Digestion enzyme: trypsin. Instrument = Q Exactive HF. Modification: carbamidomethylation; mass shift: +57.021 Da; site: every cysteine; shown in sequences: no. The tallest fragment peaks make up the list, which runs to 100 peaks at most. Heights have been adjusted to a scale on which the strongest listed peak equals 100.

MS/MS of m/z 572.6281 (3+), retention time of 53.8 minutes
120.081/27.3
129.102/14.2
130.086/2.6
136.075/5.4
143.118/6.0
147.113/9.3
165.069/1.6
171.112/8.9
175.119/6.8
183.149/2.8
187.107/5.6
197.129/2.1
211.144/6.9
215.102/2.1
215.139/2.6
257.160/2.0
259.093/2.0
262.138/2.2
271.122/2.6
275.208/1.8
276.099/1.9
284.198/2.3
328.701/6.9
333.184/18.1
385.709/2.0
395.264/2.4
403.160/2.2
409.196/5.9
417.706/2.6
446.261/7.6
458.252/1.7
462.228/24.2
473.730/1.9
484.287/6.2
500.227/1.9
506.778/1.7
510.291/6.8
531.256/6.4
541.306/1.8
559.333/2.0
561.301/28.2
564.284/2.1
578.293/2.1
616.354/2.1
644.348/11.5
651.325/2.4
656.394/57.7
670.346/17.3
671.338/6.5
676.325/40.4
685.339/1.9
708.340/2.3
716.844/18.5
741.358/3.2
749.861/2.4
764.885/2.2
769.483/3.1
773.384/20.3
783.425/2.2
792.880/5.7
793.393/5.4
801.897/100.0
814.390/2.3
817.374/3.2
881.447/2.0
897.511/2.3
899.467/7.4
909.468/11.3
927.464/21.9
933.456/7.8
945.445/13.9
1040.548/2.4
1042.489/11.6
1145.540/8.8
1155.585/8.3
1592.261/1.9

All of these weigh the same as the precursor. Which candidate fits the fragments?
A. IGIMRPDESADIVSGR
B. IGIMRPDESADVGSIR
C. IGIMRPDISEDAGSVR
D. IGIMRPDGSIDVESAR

D: IGIMRPDGSIDVESAR.

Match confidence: 99%
Assigned peaks:
801.897	y15^2
676.325	y6
561.301	y5
462.228	y4
927.464	b9
773.384	y14^2
716.844	y13^2
333.184	y3
909.468	b9-H2O
171.112	b2
1145.540	y11
1155.585	b11
933.456	y9
175.119	y1
143.118	a2
792.880	y15-H2O^2
187.107	DV-CO internal
793.393	y15-NH3^2
1040.548	b10
651.325	y12^2
708.340	y13-NH3^2
284.198	b3
783.425	b7
764.885	y14-NH3^2
215.102	DV internal
578.293	b11^2
500.227	MRPD internal
458.252	GIMR internal
Further peaks fit a co-eluting peptide: KQGGLGEM[Oxidation]QIPLLADK/3 at m/z 571.98, with y1 147.113, b2 257.160, y2 262.138, y4 446.261, b5 484.287, b6 541.306, y6 656.394, b7 670.346, y7 769.483, b9 945.445